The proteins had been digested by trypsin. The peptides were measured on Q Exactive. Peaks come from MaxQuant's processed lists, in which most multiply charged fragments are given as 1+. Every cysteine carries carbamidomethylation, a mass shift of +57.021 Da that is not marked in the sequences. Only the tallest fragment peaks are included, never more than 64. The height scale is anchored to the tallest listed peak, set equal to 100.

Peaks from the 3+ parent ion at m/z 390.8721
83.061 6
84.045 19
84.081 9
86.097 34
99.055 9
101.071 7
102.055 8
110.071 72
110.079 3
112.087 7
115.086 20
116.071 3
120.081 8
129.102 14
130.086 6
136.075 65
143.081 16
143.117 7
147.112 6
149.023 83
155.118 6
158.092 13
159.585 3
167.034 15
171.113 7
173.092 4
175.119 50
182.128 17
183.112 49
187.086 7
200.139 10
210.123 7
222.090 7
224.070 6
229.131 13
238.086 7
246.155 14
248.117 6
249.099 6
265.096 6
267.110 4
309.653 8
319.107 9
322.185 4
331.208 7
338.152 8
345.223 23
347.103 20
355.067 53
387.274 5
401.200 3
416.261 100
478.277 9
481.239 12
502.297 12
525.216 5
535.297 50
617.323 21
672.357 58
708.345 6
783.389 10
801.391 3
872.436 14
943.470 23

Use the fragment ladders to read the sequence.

The neutral mass of the precursor (m/z 390.8721, 3+) is 1169.594 Da.

y series read C-terminus first; origin at water plus a proton (19.018):
y1 175.119: +156.101 = R
y 331.208: +156.089 = a mass that would fit R, or G + V
y 478.277: +147.069 = F
y 535.297: +57.020 = G
y 672.357: +137.060 = H
y 801.391: +129.034 = E
y 872.436: +71.045 = A
y 943.470: +71.034 = A
From the last y ion to the intact peptide (MH+): 227.13 = a mass that would fit A + R, or L/I + N, or Q + V

Combined: [227.13 Da]AAEHGF[156.089 Da]R. These steps give only the mass of each gap.

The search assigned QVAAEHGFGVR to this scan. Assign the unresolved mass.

QV weighs 227.127, for the gap of 227.13.
GV weighs 156.090, for the gap of 156.089.
Its calculated mass is 1169.594 Da, and the precursor gives 1169.594.

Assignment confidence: almost certain
Peak identities:
110.071,Imm-H
672.357,y6
175.119,y1
535.297,y5
943.470,y9
84.045,Imm-E-H2O
872.436,y8
158.092,y1-NH3
481.239,b5-H2O
783.389,y7-H2O
200.139,a2
478.277,y4
309.653,b6-H2O++
102.055,Imm-E
120.081,Imm-F
331.208,y3
112.087,Imm-R-NH3
210.123,b2-H2O
101.071,a1
401.200,y7++
801.391,y7